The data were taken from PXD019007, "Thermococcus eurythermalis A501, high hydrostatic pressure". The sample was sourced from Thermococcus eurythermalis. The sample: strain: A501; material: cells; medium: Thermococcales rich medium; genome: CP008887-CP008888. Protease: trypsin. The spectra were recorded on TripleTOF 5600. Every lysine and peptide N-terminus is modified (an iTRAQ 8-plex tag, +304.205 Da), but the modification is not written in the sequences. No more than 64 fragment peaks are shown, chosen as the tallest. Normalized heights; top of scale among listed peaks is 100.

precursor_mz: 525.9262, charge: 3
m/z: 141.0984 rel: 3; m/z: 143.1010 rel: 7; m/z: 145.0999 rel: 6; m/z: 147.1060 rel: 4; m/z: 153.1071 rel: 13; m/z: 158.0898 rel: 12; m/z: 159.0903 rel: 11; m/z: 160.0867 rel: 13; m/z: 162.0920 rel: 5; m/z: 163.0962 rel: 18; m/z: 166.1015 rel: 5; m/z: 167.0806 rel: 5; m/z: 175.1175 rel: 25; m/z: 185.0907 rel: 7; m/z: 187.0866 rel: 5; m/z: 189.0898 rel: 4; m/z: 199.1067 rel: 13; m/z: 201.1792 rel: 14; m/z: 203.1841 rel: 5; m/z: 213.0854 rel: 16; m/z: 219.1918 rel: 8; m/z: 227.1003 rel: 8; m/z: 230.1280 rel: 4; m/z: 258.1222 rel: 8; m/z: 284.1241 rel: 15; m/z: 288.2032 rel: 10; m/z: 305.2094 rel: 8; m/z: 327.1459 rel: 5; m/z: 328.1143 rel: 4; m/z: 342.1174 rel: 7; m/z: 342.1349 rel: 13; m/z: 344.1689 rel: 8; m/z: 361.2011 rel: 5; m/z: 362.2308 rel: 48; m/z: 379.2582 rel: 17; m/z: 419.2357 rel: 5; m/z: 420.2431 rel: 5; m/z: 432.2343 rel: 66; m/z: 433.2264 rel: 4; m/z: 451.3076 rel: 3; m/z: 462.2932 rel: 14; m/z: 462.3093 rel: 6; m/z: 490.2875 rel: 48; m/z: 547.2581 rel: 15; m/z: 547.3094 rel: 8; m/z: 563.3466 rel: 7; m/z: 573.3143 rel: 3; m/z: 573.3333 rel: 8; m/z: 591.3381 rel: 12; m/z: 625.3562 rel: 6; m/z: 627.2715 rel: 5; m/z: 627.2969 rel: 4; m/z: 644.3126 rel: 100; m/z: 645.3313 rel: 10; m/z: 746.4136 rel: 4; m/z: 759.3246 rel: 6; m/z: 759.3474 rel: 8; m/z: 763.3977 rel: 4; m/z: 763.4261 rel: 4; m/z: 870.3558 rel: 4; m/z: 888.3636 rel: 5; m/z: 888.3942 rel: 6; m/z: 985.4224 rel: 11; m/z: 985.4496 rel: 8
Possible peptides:
1. GQTPEDPDAWR 0.99
Mods: only the fixed ones
Elemental formula: C61[13C]7H102N19[15N]O23
Calculated monoisotopic mass: 1574.7632 Da
Intensity explained: 66%
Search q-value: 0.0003
Protein match: Peptide ABC transporter permease (TEU_03190, A0A097QSF9)
Species: Thermococcus eurythermalis
Neutral mass: 1574.757 Da
Fragment matches: 175.1175 [y1+], 361.2011 [y2+], 432.2343 [y3+], 547.2581 [y4+], 644.3126 [y5+], 759.3474 [y6+], 888.3942 [y7+], 985.4496 [y8+], 362.2308 [b1+], 490.2875 [b2+], 591.3381 [b3+], 158.0898 [y1-NH3+], 344.1689 [y2-NH3+], 627.2969 [y5-NH3+], 573.3333 [b3-H2O+], 462.2932 [a2+], 563.3466 [a3+], 185.0907 [internal DP-CO], 199.1067 [internal TP], 213.0854 [internal DP], 227.1003 [internal PE], 230.1280 [internal AW-CO], 258.1222 [internal AW], 284.1241 [internal PDA], 328.1143 [internal DPD], 159.0903 [imm(W)], 305.2094 [cleaved tag]